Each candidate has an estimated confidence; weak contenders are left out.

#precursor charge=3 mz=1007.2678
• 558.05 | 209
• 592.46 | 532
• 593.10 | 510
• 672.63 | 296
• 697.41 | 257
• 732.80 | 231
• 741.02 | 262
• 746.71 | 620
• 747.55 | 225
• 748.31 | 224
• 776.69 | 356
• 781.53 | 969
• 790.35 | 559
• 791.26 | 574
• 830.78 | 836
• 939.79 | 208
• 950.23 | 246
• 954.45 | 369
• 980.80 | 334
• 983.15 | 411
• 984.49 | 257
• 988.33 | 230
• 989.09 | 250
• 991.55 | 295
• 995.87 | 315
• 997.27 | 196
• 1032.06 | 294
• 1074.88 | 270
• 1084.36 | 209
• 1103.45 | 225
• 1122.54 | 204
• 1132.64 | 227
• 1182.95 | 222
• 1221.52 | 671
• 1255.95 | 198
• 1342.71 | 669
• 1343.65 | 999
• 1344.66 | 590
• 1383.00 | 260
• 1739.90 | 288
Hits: {"(tmt)-TITLVK(tmt)S(ph)PISVPGGSALISNLGK(tmt)": "85%", "another sequence or form": "15%"}
Modifications: a TMT 6/10/11-plex tag on the N-terminus, a TMT 6/10/11-plex tag on K6, phosphorylation on S7 and a TMT 6/10/11-plex tag on K23
Monoisotopic mass: 3018.7703 Da
Mass error: +3.7 ppm
Intensity explained: 27%
Species: Homo sapiens
Order taken from the database: T1-K6, S7-I9, S10-V11, P12-S15, A16-K23
Annotation: [(1342.71, "y12"), (558.05, "b6²⁺"), (746.71, "b9²⁺"), (988.33, "b15²⁺"), (592.46, "b7-H3PO4²⁺"), (697.41, "b9-H3PO4²⁺"), (741.02, "b10-H3PO4²⁺"), (939.79, "b15-H3PO4²⁺"), (1032.06, "b17-H3PO4²⁺"), (790.35, "b10²⁺ or b11-H3PO4²⁺"), (1132.64, "y18²⁺ or y19-H3PO4²⁺")]

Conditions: The sample under study is from Homo sapiens. Sample details: strain: HEK293T; material: cells; extract: phosphopeptide enrichment (Fe-NTA); fraction: 1. Cleaved with trypsin. Instrument used: Orbitrap Fusion Lumos. Fragmentation used: CID. Fragment tolerance: 0.5 m/z.